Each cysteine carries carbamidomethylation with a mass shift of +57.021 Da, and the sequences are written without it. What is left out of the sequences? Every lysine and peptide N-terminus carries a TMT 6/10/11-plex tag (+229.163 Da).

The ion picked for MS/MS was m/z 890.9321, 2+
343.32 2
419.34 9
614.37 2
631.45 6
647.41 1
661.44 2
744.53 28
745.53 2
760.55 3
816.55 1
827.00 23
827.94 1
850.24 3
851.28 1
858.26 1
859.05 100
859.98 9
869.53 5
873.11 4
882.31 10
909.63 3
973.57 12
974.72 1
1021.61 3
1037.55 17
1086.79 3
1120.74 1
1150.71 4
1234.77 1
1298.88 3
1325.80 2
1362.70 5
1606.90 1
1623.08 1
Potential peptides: {"GM[Oxidation]QVNM[Oxidation]DIPDMLR": "very high"}
Mods: oxidation on M2 and oxidation on M6; Molecular formula: C70[13C]4H126N19[15N]O24S3; Calculated mass: 1779.8521 Da; Precursor error: -1.4 ppm; Share of listed intensity explained: 32%; Cleavages seen: 5 of 12; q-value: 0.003; From protein: Nebulette (Nebl, B7ZCI2); Neutral mass: 1779.850 Da; Order not shown by the fragments: G1-V4, N5-D7, P9-D10, M11-L12
Annotation: 419.34 y3, 614.37 y5-NH3, 631.45 y5, 661.44 b4, 744.53 y6, 745.53 y6 13C, 882.31 precursor-H2O++, 1037.55 b7, 1150.71 b8, 1362.70 b10, 1606.90 b12

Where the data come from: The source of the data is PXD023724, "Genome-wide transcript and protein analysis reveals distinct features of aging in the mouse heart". Material from Mus musculus was analysed. Whole hearts lysed in SDS buffer, reduced/alkylated, methanol/chloroform precipitated, Lys-C/trypsin digested, TMT 10-plex labelled, basic reversed-phase fractionated into 24 fractions, LC-MS/MS on Orbitrap Fusion. Experimental condition: strain: Diversity Outbred; material: heart; mixed in run: 10 mice of ages 6, 12 and 18 months, both sexes. Digest: trypsin. Fragmentation was carried out by CID, with Orbitrap Fusion as the instrument. Fragments were measured at unit resolution, so match them within 0.5 m/z.